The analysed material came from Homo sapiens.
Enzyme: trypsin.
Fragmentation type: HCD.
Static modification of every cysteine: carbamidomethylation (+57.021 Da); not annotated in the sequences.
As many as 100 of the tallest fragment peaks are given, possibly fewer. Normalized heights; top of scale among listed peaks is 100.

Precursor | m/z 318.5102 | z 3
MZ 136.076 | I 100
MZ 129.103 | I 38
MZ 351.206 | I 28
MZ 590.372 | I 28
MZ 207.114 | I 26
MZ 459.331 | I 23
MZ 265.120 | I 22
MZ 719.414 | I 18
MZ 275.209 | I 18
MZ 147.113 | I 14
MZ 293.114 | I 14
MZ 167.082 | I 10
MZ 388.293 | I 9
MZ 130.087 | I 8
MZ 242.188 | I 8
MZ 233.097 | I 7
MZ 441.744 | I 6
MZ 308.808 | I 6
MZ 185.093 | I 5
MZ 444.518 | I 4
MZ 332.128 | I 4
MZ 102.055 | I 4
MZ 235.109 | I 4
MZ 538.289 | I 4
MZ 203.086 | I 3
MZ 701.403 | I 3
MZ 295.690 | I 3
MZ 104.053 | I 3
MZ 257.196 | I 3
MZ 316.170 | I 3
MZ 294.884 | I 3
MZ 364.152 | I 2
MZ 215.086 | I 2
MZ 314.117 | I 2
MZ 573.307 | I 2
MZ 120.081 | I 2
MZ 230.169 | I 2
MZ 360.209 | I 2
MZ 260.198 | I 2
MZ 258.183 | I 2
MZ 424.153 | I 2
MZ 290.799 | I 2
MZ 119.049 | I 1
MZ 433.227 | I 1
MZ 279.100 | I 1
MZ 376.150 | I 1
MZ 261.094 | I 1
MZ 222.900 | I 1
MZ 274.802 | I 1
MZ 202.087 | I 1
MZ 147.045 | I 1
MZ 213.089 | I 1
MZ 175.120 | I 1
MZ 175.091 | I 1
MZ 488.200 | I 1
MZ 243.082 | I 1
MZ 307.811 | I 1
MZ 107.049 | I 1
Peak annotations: y1 +K 147.113, y2 +K 275.209, y3 +L 388.293, y4 +A 459.331, y4 2+ 230.169, y5 +M 590.372, y5 2+ 295.690, y6 +E 719.414, y6 2+ 360.209, y7 2+ +Y 441.744, b2 +AY 235.109, b3 +E 364.152, y1-H2O 129.103, y1-NH3 130.087, y2-H2O 257.196, y2-NH3 258.183, y6-H2O 701.403, y6-H2O 2+ 351.206, y7-NH3 2+ 433.227, a2 207.114, int MA-CO 175.091, int MA 203.086, int EM-CO 233.097, int LK 242.188, int EM-H2O 243.082, int EM 261.094, int YE-CO 265.120, int YE 293.114, int EMA-H2O 314.117, int MAL 316.170, int EMA 332.128, int YEM 424.153, E immonium 102.055, M immonium 104.053, Y immonium 136.076
Proposed peptide: AYEMALKK (0.99)
PTMs: none; Elemental formula: C43H72N10O12S; Theoretical neutral mass: 952.5052 Da; Matched intensity: 88%; Cleavages seen: 7 of 7; Protein match: Glycolipid transfer protein (GLTP, Q9NZD2); Residues: 131-138; Species: Homo sapiens; Observed mass: 952.509 Da